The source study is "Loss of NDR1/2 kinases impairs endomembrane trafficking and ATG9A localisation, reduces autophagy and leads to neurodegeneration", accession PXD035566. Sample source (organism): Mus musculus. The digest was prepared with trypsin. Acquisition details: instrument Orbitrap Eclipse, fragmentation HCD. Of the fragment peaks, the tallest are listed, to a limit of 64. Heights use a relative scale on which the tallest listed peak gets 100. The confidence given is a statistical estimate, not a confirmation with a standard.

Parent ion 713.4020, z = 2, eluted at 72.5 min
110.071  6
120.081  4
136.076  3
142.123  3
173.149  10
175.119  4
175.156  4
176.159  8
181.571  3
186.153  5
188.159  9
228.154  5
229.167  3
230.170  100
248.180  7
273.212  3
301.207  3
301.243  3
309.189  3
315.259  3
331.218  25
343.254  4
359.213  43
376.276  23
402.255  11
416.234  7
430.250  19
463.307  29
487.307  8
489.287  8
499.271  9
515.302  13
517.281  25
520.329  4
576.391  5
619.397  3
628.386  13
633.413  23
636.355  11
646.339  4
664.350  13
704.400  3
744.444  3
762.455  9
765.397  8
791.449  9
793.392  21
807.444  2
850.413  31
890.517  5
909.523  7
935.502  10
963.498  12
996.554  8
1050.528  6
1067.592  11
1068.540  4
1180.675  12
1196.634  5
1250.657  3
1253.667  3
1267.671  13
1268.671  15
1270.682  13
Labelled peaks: 376.276 y(1) +K[TMT6plex]; 463.307 y(2) +S; 576.391 y(3) +I; 633.413 y(4) +G; 762.455 y(5) +E; 909.523 y(6) +F; 996.554 y(7) +S; 1067.592 y(8) +A; 359.213 b(1) +[TMT6plex]-E; 430.250 b(2) +A; 517.281 b(3) +S; 664.350 b(4) +F; 793.392 b(5) +E; 850.413 b(6) +G; 963.498 b(7) +I; 1050.528 b(8) +S; 744.444 y(5)-H2O; 499.271 b(3)-H2O; 646.339 b(4)-H2O; 331.218 a(1); 402.255 a(2); 489.287 a(3); 636.355 a(4); 765.397 a(5); 935.502 a(7); 704.400 precursor-H2O²⁺; 120.081 Imm-F; 230.170 whole tag
Putative peptide: [TMT6plex]-EASFEGISK[TMT6plex]
How sure: 99%
Modified residues: a TMT 6/10/11-plex tag on the N-terminus and a TMT 6/10/11-plex tag on K9; Elemental formula: C58[13C]8H106N12[15N]2O20; Intensity explained: 69%; Backbone bonds with an ion: 8 of 8; Neutral mass: 1424.789 Da